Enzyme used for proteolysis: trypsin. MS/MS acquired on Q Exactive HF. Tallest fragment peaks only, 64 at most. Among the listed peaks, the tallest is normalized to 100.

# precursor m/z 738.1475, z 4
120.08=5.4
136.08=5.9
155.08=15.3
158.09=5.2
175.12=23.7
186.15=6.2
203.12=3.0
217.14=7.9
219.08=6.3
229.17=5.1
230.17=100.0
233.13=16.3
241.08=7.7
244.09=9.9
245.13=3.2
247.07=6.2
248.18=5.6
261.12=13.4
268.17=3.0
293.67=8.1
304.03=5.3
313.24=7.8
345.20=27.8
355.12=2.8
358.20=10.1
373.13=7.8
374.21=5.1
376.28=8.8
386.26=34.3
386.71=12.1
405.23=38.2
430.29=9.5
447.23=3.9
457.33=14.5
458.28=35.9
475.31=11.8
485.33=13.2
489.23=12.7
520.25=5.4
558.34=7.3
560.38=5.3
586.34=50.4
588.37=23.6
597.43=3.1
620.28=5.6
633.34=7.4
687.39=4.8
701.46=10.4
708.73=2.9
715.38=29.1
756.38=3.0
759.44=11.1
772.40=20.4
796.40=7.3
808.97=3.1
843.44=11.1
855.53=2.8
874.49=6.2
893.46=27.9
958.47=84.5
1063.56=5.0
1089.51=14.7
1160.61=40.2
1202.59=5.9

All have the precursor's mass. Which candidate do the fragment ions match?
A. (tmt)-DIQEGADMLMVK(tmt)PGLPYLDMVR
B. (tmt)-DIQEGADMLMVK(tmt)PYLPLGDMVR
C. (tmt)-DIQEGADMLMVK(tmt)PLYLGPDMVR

Option A.

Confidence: firm, 99%
Annotation:
175.12	y1
405.23	y3
520.25	y4
633.34	y5
796.40	y6
893.46	y7
447.23	y7²⁺
1063.56	y9
1160.61	y10
759.44	y11²⁺
808.97	y12²⁺
874.49	y13²⁺
345.20	b1
458.28	b2
586.34	b3
715.38	b4
772.40	b5
843.44	b6
958.47	b7
1089.51	b8
1202.59	b9
158.09	y1-NH3
430.29	a2
558.34	a3
687.39	a4
155.08	internal PG
217.14	internal ML-CO
219.08	internal DM-CO
233.13	internal PY-CO
244.09	internal GAD
245.13	internal ML
247.07	internal DM
261.12	internal PY
268.17	internal PGL
373.13	internal EGAD
374.21	internal LPY
457.33	internal VK(tmt)
489.23	internal PYLD
588.37	internal MVK(tmt)
620.28	internal PYLDM
701.46	internal LMVK(tmt)
136.08	imm(Y)
230.17	tag ion